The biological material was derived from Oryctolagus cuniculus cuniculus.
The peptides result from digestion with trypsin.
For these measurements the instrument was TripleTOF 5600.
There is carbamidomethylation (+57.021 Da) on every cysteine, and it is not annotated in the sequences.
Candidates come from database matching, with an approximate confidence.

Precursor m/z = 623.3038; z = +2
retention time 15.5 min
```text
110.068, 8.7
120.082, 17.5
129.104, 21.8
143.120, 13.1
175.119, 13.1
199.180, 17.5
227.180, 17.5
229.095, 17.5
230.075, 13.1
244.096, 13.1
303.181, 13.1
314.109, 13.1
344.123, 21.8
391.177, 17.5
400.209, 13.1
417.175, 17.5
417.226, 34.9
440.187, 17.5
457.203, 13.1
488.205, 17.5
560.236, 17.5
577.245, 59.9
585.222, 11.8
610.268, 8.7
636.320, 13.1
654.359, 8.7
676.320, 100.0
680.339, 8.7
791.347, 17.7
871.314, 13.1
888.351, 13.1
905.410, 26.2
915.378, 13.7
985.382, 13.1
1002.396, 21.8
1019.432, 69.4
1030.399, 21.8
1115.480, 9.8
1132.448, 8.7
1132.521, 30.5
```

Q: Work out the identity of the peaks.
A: 175.12 y1 | 199.18 a2 | 227.18 b2 | 229.10 int NN | 230.08 int ND | 303.18 y2 | 344.12 int NND | 417.23 y3 | 457.20 int LNND | 577.25 y4 | 676.32 y5 | 791.35 y6 | 888.35 y7-NH3 | 1002.40 y8-NH3 | 1019.43 y8 | 1115.48 y9-NH3 | 1132.52 y9

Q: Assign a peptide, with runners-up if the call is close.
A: ILNNDVCNQR - secure